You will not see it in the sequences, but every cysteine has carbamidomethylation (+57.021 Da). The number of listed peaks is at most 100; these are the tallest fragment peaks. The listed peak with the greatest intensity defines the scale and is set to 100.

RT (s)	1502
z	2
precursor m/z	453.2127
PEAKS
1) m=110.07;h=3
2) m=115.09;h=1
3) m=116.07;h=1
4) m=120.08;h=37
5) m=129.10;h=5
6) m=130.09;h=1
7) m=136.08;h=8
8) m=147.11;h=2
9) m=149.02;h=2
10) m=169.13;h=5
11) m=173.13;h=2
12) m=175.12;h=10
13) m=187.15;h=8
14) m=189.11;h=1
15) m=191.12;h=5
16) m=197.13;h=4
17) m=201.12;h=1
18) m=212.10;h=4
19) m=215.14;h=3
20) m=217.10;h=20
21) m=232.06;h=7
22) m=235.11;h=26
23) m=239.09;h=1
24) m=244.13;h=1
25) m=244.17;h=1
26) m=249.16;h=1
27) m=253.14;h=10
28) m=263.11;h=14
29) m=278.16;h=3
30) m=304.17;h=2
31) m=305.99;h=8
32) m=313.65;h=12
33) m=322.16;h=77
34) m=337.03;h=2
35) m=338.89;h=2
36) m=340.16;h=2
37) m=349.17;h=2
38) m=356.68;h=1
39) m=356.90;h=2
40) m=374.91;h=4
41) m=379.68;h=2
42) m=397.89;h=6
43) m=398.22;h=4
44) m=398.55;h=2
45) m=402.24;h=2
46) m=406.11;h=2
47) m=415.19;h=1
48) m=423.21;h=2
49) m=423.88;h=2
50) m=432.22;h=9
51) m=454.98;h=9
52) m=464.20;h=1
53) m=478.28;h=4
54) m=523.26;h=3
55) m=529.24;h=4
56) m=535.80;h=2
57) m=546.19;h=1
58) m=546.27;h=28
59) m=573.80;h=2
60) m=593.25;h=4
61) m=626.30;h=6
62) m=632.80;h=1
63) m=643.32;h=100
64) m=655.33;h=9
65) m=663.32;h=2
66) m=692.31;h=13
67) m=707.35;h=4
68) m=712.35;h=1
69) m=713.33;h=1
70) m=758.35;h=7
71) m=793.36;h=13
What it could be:
  FDPNQER - 99%
PTMs: none
Precursor mass error: +7.7 ppm
Intensity explained: 62%
Cleavages seen: 6 of 6
Stretches of unproven order: none
What each peak is:
ion	m/z
immonium F	120.08
y1	175.12
internal PN	212.10
a2	235.11
b2	263.11
y2	304.17
y5-NH3^2	313.65
y5^2	322.16
internal PNQ	340.16
y6^2	379.68
y3	432.22
y4-NH3	529.24
y4	546.27
y5-NH3	626.30
y5	643.32
y6	758.35

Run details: Species sampled: Homo sapiens. For these spectra the fragmentation method was HCD.